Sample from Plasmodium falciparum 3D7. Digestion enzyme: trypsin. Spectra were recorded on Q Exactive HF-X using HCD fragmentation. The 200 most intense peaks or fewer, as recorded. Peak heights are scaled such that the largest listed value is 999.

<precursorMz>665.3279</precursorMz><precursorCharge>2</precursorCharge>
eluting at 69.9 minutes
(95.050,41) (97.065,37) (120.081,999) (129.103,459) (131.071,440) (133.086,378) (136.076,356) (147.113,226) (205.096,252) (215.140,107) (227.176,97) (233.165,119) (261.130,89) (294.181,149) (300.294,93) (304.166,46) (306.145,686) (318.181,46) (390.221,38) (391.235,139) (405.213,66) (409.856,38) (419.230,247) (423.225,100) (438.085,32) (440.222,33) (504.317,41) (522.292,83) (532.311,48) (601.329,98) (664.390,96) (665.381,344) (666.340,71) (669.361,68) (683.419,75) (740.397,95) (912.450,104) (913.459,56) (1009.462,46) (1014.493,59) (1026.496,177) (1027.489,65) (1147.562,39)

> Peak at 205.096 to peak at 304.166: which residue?
Gap 99.070: valine (V), residue mass 99.068.

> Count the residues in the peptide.
Peptide length = 12 residues.

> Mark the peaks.
147.113 → y1
294.181 → y2
423.225 → y3
522.292 → y4
669.361 → y5
740.397 → y6
912.450 → y8
1026.496 → y9
205.096 → b2
304.166 → b3
129.103 → y1-H2O
405.213 → y3-H2O
1009.462 → y9-NH3
318.181 → int. AFV
120.081 → imm. F
913.459 → y8 isotope

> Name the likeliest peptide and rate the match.
1) FGVNGDAFVEFK, probability 0.99

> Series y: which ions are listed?
y1, y2, y3, y4, y5, y6, y8 and y9.

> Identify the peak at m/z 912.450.
Assignment for m/z 912.450: y8, i.e. the last 8 residues (GDAFVEFK), charge 1+.

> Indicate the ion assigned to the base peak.
m/z 120.081 corresponds to imm. F, i.e. the immonium ion of phenylalanine.